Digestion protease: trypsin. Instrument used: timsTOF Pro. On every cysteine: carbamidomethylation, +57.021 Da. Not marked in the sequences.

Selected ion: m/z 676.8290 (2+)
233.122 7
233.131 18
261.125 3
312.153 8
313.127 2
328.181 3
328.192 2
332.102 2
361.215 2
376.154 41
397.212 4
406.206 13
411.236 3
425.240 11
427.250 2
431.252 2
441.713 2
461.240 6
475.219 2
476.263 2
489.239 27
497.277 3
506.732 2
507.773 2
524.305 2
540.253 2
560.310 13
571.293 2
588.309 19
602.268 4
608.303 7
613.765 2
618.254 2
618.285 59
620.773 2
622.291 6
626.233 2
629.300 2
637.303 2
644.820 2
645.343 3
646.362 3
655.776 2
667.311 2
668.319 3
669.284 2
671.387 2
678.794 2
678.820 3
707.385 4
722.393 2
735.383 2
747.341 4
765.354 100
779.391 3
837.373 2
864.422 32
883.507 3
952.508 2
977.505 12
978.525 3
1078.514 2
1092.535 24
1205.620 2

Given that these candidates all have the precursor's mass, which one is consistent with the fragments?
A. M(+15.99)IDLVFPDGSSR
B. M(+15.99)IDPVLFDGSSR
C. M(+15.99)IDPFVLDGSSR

A; M(+15.99)IDLVFPDGSSR. The counts of b and y ions that match are 12 for A, 6 for B and 6 for C.

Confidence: near certain, 99%
Labelled peaks: [(406.206, "y4"), (618.285, "y6"), (765.354, "y7"), (864.422, "y8"), (977.505, "y9"), (1092.535, "y10"), (1205.620, "y11"), (261.125, "b2"), (376.154, "b3"), (489.239, "b4"), (588.309, "b5"), (735.383, "b6"), (747.341, "y7-18"), (312.153, "b3-64"), (425.240, "b4-64"), (524.305, "b5-64"), (233.131, "a2"), (560.310, "a5"), (707.385, "a6"), (668.319, "precursor-17^2")]